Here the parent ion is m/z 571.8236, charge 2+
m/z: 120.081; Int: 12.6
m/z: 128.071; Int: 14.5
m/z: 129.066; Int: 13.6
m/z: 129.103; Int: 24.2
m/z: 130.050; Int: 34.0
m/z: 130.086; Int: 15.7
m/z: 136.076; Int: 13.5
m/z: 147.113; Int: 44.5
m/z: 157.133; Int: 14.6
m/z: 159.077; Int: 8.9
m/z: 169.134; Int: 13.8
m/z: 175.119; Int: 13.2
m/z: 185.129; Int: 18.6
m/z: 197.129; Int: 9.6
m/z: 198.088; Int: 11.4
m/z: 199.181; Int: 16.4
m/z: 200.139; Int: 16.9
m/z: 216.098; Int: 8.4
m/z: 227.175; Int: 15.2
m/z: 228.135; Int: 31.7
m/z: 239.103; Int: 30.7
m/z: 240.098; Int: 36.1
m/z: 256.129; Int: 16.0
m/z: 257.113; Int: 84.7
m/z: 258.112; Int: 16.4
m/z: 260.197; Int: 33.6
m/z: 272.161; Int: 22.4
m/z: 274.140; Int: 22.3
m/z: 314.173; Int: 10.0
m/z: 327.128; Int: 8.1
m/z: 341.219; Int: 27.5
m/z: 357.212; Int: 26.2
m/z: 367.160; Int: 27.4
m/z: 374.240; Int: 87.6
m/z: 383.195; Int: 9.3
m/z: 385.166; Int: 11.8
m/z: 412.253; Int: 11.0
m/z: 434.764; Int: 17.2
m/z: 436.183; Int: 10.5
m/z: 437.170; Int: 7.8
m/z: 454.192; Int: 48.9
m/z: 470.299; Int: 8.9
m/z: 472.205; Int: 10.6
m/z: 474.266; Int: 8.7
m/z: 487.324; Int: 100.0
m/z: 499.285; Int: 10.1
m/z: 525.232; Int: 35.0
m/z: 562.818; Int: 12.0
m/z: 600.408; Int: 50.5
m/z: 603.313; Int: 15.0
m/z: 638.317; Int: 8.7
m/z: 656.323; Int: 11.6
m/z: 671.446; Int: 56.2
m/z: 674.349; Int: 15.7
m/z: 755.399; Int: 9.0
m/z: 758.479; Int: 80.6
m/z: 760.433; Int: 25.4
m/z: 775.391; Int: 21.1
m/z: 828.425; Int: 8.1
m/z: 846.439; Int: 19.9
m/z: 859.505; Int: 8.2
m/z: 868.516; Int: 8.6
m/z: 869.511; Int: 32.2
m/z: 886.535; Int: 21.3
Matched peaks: 128.071 b1; 129.103 y1-H2O; 130.086 y1-NH3; 147.113 y1; 157.133 internal AI-CO; 159.077 internal SA; 185.129 internal AI; 198.088 internal QS-H2O; 199.181 internal II-CO; 200.139 internal IN-CO; 216.098 internal QS; 227.175 internal II; 228.135 internal IN; 239.103 b2-H2O; 257.113 b2; 260.197 y2; 272.161 internal SAI; 341.219 internal IIN; 357.212 y3-NH3; 367.160 b3-H2O; 374.240 y3; 412.253 internal AIIN; 434.764 y8-H2O²⁺; 454.192 b4-H2O; 470.299 y4-NH3; 472.205 b4; 487.324 y4; 499.285 y9-H2O²⁺; 525.232 b5-H2O; 562.818 precursor-H2O²⁺; 600.408 y5; 638.317 b6-H2O; 656.323 b6; 671.446 y6; 758.479 y7; 869.511 y8-NH3; 886.535 y8
Candidates:
1. (fo)-VEQSAIINLK	probable, 90%
Mods: formylation on the N-terminus; Chemical formula: C50H87N13O17; Monoisotopic mass: 1141.6343 Da; Explained intensity: 73%; Backbone bonds with an ion: 9 of 9; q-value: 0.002; Source protein: ATP synthase CF0 subunit B (atpF, A0A6B7IIW8); Residues: 159-168; Precursor neutral mass: 1141.633 Da; Residues the ladder does not order: none

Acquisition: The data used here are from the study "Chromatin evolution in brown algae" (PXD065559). Sample conditions: organism: Undaria pinnatifida; medium: Provasoli enriched seawater; extract: acid-extracted histones, in-gel trypsin digest; method: Orbitrap Astral, data-dependent acquisition. The digestion used trypsin. Fragmentation: HCD.